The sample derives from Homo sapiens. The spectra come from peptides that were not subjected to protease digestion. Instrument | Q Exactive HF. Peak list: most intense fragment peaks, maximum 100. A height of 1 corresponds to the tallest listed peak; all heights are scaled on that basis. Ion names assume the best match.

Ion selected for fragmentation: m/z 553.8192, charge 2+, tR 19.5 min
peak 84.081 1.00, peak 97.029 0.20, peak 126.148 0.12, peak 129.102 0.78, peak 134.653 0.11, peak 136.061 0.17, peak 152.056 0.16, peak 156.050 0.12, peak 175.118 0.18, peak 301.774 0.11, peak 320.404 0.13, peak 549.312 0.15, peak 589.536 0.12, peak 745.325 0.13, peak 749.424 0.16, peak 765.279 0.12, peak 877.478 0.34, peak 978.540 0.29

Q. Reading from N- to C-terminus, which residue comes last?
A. Arginine, written R.

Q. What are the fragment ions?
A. 175.12: y1 +R, 549.31: y4 +LFN, 749.42: y6 +SI, 877.48: y7 +Q, 978.54: y8 +T, 84.08: imm(K-NH3)

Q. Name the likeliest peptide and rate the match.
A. KTQSILFNR
Conf.: probable, 95%
Also possible: KTQNVFLTR (outside chance, 5%)

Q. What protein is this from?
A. DnaJ homolog subfamily C member 13 (DNAJC13, O75165), residues 1374 to 1382.

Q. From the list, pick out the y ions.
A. y1, y4, y6, y7 and y8.

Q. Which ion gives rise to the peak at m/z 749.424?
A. It is y6 at m/z 749.424: the last 6 residues (SILFNR), charge 1+.